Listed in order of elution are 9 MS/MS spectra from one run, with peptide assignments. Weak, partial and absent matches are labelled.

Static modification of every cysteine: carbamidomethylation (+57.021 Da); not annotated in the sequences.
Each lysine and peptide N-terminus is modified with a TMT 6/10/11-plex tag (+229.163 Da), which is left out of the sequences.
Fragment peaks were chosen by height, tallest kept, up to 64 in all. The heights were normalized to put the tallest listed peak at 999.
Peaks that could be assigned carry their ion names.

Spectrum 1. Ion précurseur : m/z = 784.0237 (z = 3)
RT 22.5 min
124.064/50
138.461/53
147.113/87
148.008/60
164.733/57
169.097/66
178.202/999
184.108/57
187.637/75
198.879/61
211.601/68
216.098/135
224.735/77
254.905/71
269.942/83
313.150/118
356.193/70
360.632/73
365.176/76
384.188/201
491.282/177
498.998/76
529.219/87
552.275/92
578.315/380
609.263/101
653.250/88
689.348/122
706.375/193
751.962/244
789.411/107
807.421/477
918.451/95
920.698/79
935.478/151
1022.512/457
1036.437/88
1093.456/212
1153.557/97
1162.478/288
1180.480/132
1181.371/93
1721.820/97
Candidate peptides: unidentified

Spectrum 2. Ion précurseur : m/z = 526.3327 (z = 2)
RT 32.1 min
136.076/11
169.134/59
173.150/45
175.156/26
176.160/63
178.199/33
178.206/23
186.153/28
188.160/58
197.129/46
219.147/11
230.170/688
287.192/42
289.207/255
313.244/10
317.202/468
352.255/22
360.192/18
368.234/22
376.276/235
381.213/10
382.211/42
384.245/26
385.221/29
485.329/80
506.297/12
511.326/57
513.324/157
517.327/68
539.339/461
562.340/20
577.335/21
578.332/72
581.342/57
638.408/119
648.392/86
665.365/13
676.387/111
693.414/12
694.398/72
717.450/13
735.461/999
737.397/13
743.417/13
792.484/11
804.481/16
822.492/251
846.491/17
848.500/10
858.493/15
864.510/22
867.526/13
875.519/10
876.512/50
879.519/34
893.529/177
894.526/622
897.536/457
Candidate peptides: unidentified

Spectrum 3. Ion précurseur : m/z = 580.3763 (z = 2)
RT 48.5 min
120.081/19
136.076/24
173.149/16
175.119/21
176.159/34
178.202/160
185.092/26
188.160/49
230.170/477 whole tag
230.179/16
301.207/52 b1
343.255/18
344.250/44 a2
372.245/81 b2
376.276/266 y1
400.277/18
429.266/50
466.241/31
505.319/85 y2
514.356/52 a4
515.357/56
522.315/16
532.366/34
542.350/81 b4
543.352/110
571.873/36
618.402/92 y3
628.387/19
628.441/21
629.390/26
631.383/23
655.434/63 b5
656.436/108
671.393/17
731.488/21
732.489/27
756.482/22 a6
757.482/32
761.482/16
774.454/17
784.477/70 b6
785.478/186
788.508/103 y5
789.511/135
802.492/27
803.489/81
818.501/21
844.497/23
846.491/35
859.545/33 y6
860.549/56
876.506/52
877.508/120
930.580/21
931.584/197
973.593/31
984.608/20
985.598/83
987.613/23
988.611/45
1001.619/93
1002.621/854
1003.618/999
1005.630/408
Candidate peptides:
1) AALGLEK (0.25)
2) AAGLLEK (0.05)
3) another sequence or form (0.70)
The peaks leave doubt about the order of one residue pair.

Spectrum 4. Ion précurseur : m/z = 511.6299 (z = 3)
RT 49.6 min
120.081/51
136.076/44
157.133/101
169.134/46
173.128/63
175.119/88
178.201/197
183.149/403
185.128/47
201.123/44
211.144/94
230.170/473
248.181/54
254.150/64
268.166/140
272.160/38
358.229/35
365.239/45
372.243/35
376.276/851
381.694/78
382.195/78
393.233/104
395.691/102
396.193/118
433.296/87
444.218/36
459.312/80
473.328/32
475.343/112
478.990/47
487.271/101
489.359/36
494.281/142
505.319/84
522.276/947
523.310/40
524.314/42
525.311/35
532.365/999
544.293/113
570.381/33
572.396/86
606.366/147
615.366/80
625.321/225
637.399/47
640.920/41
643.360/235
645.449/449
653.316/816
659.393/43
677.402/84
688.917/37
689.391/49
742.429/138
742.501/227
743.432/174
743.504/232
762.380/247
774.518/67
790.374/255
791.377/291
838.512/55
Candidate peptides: unassigned
A peptide near this m/z would explain some peaks: YEMHPLGVK, 3+, precursor 511.30. Ions: y1 (376.28), y2 (475.34), b2 (522.28), y3 (532.37), y4 (645.45), b3 (653.32), y5 (742.50), b4 (790.37)

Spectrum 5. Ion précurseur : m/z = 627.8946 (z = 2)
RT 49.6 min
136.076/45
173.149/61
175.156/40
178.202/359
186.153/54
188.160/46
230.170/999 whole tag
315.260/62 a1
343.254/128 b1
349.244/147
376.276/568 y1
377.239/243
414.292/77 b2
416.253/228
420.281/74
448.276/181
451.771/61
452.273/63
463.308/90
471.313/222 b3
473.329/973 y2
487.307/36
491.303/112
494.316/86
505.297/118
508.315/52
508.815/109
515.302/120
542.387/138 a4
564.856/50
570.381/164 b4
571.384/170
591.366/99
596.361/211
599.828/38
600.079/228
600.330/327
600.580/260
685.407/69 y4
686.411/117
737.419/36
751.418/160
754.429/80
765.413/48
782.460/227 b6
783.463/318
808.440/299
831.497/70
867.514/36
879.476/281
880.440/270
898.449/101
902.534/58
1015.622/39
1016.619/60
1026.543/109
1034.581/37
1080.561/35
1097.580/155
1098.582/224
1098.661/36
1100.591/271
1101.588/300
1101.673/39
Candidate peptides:
1) LAGVPDPK (0.75)
2) another sequence or form (0.25)
Probably co-isolated: FAGPYDK, 2+, precursor 628.36. Ions: b2 (448.28), y2 (491.30), b3 (505.30), y4 (751.42), b5 (765.41), y5 (808.44), y6 (879.48), b6 (880.44)

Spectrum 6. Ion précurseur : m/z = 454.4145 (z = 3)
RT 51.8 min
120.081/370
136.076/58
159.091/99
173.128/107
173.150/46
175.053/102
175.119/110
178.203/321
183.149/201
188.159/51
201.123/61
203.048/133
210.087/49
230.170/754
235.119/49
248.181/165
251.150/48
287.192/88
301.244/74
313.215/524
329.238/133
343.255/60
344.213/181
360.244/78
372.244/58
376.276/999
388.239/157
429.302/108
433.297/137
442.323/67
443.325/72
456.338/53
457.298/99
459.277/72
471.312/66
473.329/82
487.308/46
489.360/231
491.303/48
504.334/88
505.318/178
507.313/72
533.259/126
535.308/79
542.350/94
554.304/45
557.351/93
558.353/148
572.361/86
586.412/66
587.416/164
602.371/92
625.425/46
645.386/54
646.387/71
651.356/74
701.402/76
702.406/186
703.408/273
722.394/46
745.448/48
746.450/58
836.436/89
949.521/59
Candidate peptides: no peptide assigned

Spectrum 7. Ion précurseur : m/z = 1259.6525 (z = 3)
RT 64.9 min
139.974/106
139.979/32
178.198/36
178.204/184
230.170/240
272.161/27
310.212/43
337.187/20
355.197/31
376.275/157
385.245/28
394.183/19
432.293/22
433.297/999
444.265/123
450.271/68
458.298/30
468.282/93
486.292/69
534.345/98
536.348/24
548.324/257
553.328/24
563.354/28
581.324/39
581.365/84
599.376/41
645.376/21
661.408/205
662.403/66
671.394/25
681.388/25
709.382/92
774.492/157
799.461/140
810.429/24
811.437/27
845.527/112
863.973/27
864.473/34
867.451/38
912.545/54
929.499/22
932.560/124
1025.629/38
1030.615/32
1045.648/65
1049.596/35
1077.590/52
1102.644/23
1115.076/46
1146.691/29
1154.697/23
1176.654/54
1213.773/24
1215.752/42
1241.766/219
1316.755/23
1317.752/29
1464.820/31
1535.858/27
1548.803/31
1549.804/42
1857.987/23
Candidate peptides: not identified

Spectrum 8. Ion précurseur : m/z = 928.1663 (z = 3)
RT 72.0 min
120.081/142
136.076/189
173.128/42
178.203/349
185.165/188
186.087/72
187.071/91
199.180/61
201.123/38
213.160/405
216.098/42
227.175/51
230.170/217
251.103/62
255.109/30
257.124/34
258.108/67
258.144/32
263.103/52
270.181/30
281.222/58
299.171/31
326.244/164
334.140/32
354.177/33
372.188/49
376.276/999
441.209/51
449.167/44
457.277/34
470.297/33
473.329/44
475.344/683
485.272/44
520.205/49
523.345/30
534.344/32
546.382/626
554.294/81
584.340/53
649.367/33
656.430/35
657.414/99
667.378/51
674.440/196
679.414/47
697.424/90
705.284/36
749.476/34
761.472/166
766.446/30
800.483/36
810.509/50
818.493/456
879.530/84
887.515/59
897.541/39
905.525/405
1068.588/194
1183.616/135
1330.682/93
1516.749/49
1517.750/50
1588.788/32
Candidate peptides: not identified

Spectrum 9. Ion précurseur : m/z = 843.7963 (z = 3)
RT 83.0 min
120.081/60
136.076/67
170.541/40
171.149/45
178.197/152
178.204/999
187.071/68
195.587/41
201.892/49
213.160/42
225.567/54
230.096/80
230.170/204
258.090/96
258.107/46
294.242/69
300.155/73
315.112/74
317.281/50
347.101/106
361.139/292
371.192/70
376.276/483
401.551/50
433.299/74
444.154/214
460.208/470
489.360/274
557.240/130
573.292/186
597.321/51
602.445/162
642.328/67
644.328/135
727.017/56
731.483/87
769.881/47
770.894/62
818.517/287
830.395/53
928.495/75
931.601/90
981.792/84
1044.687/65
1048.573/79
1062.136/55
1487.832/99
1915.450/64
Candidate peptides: unassigned

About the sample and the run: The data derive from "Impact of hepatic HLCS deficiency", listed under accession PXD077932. Sampled organism(s): Mus musculus. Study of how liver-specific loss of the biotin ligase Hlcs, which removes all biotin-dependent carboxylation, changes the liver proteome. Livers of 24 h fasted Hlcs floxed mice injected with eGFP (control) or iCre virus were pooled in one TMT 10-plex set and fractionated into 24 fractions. Experimental condition: run type: fraction series; material: liver; genotype: Hlcs floxed; time: 24 h fasted; tmt mix: eGFP-injected control and iCre-injected Hlcs liver knockout; fraction: 7. Digestion protease: trypsin. Fragment spectra were generated by HCD and measured on Orbitrap Fusion Lumos.